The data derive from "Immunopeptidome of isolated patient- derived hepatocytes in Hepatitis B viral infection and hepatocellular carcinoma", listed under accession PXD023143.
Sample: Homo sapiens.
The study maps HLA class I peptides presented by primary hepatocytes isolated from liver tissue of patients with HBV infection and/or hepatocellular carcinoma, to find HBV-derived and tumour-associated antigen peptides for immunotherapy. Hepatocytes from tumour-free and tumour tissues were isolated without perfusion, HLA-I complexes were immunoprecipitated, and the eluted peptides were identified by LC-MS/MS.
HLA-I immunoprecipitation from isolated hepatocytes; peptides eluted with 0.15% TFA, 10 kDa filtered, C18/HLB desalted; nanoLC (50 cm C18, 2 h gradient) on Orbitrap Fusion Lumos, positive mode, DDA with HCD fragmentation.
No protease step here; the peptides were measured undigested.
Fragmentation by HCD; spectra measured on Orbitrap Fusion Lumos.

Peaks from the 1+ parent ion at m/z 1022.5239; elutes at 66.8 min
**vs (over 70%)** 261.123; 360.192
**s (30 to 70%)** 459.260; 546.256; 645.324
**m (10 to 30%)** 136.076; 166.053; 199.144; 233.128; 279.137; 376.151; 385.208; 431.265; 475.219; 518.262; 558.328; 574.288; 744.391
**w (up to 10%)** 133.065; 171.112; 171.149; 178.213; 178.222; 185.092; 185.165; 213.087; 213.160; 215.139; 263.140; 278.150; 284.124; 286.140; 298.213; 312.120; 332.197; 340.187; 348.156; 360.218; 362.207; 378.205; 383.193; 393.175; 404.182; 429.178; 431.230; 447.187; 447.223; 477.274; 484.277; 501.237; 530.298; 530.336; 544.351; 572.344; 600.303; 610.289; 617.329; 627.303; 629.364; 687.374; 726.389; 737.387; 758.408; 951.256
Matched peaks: 166.053: y1 +M(+15.99), 279.137: y2 +I, 378.205: y3 +V, 477.274: y4 +V, 737.387: y6 +PY, 171.112: b2 +VA, 286.140: b3 +D, 383.193: b4 +P, 546.256: b5 +Y, 645.324: b6 +V, 744.391: b7 +V, 215.139: y2-CH4SO, 459.260: y4-H2O, 726.389: b7-H2O, 518.262: a5, 617.329: a6, 284.124: int. ADP, 360.192: int. PYV, 362.207: int. YVV, 376.151: int. DPY, 447.187: int. ADPY, 475.219: int. DPYV, 572.344: int. PYVVI, 136.076: imm. Y
Proposed peptide: VADPYVVIM(+15.99)
Confidence: firm, 99%
Runners-up: n/a
Monoisotopic mass: 1021.5154 Da; Mass error: +1.2 ppm; Intensity explained: 61%; Backbone bonds with an ion: 7 of 8; From protein: Cleavage and polyadenylation specificity factor subunit 1 (CPSF1, Q10570); Taxon: Homo sapiens; Neutral mass: 1021.517 Da; Residues whose order the peaks leave open: V1-A2